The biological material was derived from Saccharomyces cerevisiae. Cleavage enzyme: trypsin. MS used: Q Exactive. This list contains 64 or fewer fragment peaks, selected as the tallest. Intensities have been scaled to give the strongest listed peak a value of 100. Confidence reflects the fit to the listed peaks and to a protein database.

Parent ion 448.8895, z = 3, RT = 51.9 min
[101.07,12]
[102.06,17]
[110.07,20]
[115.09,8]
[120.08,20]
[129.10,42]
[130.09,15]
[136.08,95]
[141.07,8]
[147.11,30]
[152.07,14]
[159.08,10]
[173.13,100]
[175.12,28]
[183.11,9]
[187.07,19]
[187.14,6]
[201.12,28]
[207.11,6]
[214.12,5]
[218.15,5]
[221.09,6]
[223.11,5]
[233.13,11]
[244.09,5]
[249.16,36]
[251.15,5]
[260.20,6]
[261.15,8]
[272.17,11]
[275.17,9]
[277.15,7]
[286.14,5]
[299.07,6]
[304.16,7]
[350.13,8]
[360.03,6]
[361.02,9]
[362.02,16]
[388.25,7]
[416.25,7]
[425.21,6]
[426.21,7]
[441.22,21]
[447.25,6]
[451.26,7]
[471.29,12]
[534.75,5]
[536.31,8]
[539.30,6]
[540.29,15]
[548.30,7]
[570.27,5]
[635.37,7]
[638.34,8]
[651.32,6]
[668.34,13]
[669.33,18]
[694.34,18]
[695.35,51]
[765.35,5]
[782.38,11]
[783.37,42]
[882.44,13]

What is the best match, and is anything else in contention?
1. LYGEVNEVHER, high, 99%

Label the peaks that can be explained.
102.06 imm E | 110.07 imm H | 136.08 imm Y | 175.12 y1 | 249.16 a2 | 277.15 b2 | 286.14 int GEV | 304.16 y2 | 350.13 int YGE | 441.22 y3 | 534.75 y9^2 | 540.29 y4 | 651.32 y5-18 | 669.33 y5 | 765.35 y6-18 | 783.37 y6 | 882.44 y7